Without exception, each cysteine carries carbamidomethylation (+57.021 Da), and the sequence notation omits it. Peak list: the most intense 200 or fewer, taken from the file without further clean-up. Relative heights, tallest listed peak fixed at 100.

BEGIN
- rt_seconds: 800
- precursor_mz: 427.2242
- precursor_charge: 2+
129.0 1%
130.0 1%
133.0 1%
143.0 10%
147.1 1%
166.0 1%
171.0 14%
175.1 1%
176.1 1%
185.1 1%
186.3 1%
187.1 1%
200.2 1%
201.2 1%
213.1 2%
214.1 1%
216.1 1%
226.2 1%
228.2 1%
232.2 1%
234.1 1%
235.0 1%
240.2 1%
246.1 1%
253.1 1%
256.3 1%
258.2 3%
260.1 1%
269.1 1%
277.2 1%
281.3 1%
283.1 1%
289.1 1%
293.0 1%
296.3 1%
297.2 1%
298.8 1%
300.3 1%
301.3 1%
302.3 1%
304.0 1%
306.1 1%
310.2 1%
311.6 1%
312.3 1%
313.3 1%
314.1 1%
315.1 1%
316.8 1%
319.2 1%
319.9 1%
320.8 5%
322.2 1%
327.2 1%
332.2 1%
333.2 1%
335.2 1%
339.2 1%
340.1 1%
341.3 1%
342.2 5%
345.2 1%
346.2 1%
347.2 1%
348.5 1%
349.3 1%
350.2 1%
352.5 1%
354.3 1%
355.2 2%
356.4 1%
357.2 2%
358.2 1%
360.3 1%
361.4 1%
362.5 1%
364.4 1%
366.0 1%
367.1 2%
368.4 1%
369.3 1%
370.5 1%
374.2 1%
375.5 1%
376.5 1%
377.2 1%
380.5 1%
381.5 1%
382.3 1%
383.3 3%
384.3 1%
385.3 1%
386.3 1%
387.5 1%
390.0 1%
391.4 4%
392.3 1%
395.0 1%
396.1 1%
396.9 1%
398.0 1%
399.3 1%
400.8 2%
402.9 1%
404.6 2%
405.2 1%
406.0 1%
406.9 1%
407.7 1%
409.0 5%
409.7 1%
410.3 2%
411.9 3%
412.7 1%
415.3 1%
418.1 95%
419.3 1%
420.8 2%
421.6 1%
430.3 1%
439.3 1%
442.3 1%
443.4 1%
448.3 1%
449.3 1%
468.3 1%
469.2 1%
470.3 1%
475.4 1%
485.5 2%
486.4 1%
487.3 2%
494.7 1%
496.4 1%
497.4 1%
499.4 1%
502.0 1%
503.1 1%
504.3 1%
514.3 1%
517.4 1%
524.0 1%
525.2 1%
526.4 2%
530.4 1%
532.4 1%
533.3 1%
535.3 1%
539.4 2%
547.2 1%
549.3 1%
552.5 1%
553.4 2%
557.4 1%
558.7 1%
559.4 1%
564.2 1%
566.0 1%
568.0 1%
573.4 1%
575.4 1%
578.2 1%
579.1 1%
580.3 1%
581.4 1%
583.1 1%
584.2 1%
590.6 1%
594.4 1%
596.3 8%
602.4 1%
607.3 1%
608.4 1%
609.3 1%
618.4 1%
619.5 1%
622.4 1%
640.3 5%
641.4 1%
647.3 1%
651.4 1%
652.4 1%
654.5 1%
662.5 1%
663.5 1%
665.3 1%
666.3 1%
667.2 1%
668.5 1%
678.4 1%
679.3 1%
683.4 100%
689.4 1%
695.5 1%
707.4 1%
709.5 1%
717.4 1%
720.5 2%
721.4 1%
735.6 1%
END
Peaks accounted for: y5 = 539.4; y6 +G = 596.3; y7 +S = 683.4; y7++ = 342.2; b2 +AV = 171.0; b3 +S = 258.2; b7-H2O = 526.4; a2 = 143.0; p-H2O++ = 418.1
Rank 1: AVSGATGYK 99%
Chemical formula: C37H60N10O13 | Monoisotopic mass: 852.4341 Da | Precursor mass error: -0.3 ppm | From protein: tRNA nuclease WapA (wapA, Q07833) | Location: 645-653 | Stretches of unproven order: A1-V2, A5-K9

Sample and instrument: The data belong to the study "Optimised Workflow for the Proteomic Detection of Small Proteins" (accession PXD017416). organism=Bacillus subtilis subsp. subtilis str. 168. The sample: strain: 168 trp+; material: cells; extract: trypsin digest; method: LTQ Orbitrap Elite, CID. The peptides come from proteins digested with trypsin. Fragmentation by CID. Low-resolution MS/MS; allow 0.5 m/z on fragment masses.